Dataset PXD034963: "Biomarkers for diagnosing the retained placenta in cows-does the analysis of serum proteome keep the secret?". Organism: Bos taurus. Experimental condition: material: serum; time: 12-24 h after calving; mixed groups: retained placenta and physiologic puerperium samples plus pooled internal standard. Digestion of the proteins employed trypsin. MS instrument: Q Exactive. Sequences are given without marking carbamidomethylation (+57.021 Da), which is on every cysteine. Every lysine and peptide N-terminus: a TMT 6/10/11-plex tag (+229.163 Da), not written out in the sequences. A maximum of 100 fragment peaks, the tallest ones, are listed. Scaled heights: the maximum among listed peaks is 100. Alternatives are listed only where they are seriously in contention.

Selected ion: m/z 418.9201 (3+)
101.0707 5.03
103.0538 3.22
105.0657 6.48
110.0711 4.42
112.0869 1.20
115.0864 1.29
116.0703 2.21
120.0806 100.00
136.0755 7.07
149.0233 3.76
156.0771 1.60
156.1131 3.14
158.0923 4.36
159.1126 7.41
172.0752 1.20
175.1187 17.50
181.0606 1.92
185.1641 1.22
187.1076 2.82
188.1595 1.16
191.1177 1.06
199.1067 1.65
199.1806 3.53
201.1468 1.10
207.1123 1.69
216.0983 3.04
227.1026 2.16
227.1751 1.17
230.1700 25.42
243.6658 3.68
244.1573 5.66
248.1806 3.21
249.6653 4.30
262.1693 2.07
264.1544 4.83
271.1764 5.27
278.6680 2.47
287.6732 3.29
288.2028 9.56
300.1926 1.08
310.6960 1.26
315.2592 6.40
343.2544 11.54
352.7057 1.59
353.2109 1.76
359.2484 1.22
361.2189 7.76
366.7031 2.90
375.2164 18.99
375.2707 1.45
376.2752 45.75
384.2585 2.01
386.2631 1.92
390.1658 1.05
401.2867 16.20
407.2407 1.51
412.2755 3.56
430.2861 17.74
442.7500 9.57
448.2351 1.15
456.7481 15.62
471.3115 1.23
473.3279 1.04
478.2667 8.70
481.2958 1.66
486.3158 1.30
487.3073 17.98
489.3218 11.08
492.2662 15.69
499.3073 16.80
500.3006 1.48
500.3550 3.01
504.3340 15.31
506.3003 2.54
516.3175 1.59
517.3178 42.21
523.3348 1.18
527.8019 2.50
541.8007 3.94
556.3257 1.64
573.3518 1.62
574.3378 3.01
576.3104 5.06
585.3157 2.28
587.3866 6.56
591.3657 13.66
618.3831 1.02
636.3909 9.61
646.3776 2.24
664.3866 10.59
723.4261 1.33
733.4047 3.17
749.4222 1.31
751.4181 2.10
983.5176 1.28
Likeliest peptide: ISSFSQK
Estimated probability: 99%
Modified residues: only the fixed ones
Molecular formula: C51[13C]8H97N11[15N]2O16
Theoretical neutral mass: 1253.7385 Da
Share of listed intensity explained: 61%
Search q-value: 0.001
Neutral mass: 1253.738 Da
Stretches of unproven order: none
What each peak is:
y1 376.2752
y2 504.3340
y3 591.3657
y6++ 456.7481
b1 343.2544
b2 430.2861
b3 517.3178
b4 664.3866
b5 751.4181
y1-NH3 359.2484
y2-NH3 487.3073
y2-NH3++ 244.1573
y3-H2O 573.3518
y3-NH3 574.3378
y3-NH3++ 287.6732
y6-NH3++ 448.2351
b2-H2O 412.2755
b3-H2O 499.3073
b4-H2O 646.3776
b5-H2O 733.4047
a1 315.2592
a3 489.3218
a4 636.3909
a5 723.4261
int(SQ) 216.0983
imm. Q 101.0707
imm. F 120.0806
tag ion 230.1700
Another precursor seems to contribute: RHPEYAVSVLLR/4 at m/z 418.00, with y1 175.1187, y2 288.2028, y3 401.2867, y4 500.3550, y5 587.3866, b4 749.4222